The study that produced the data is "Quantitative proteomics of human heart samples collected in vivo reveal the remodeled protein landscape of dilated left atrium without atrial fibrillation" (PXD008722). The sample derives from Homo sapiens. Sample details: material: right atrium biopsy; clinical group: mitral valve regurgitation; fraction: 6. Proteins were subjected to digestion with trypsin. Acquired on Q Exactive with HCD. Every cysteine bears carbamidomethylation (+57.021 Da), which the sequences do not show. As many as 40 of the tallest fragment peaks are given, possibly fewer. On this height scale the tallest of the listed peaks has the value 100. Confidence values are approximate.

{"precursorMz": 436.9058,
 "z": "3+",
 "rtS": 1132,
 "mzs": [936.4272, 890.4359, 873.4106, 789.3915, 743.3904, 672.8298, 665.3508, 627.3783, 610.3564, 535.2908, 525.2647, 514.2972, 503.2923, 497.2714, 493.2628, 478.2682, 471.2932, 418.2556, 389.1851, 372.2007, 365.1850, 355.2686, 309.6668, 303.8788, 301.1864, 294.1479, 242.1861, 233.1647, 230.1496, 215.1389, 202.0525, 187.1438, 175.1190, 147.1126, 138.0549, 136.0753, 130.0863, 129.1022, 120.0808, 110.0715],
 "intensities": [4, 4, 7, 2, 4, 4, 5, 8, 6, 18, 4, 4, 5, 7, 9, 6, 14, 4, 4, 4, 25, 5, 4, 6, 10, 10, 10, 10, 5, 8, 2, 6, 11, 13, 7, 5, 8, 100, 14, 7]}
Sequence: LKITGNM[Oxidation]GLAM[Oxidation]K
Confidence in the match: almost certain
Could also be: none found
Precursor error: +1.1 ppm | Explained intensity: 65% | Protein's organism: Homo sapiens | Precursor neutral mass: 1307.696 Da | Order not fixed by the main ion series: L1-K2, T4-N6
Peak identities: 129.1022 = y(1)-18; 130.0863 = y(1)-17; 147.1126 = y(1); 230.1496 = y(2)-64; 242.1861 = b(2); 294.1479 = y(2); 301.1864 = y(3)-64; 355.2686 = b(3); 365.1850 = y(3); 389.1851 = internal M[Oxidation]GLA; 471.2932 = y(5)-64; 478.2682 = y(4); 535.2908 = y(5); 610.3564 = b(6)-17; 627.3783 = b(6); 789.3915 = y(8)-64; 890.4359 = y(9)-64; 936.4272 = y(9)-18